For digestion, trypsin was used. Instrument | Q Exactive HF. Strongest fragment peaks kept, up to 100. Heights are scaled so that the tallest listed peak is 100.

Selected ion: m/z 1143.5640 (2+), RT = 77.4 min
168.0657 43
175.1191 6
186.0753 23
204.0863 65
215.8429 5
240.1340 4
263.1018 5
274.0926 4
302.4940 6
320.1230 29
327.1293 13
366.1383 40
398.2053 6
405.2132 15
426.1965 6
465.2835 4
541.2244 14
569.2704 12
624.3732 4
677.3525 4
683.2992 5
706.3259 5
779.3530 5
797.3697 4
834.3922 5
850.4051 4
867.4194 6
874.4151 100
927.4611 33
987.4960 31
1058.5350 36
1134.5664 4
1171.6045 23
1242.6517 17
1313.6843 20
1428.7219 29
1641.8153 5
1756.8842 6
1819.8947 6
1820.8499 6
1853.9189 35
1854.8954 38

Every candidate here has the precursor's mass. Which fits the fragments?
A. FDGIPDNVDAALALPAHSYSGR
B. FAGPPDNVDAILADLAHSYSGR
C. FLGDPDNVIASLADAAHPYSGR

(A)
Matched fragment ions of the b and y series: 16 for A, 3 for B and 8 for C.

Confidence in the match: 99%
Fragment annotation: y_1 (175.1191) | y_5 (569.2704) | y_6 (706.3259) | y_8 (874.4151) | y_9 (987.4960) | y_10 (1058.5350) | y_11 (1171.6045) | y_12 (1242.6517) | y_13 (1313.6843) | y_14 (1428.7219) | y_16 (1641.8153) | y_17 (1756.8842) | y_18 (1853.9189) | y_18(2+) (927.4611) | b_2 (263.1018) | b_3 (320.1230) | p-18(2+) (1134.5664) | int. PDN (327.1293) | int. PDNV (426.1965) | int. PDNVD (541.2244)